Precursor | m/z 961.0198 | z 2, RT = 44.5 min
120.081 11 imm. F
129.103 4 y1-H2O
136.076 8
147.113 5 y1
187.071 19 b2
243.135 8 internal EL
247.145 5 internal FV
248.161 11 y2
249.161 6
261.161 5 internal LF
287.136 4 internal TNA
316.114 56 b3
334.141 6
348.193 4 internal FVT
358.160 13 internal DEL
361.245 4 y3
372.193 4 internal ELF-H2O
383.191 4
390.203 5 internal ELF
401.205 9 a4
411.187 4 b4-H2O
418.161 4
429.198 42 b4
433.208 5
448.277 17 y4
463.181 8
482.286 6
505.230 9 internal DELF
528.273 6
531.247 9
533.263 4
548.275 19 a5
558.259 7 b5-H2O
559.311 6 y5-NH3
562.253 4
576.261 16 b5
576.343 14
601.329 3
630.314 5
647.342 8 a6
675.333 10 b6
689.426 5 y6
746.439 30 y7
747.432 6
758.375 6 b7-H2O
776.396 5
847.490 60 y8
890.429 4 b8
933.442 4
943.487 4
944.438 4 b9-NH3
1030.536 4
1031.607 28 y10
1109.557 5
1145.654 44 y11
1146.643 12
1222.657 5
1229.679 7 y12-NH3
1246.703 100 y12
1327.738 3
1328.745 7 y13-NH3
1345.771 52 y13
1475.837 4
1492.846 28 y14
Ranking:
1. ADELFVTNAITGIQSITK - very strong, 99%
Modified residues: none; Error: +2.4 ppm; Matched intensity: 82%; Bonds covered: 14 of 17; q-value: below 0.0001; From protein: branched-chain-amino-acid transaminase (Celly_3182, F0REI4); Protein's organism: Cellulophaga lytica

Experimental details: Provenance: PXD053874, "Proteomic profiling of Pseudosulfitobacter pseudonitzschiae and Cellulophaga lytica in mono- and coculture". Species in the dataset: Cellulophaga lytica and Pseudosulfitobacter pseudonitzschiae. Sample details: material: cells from agar colonies; medium: RMAR agar (1.2% agar). The protein sample was treated with trypsin for digestion. Instrument used: Orbitrap Exploris 480. Fragmentation used: HCD.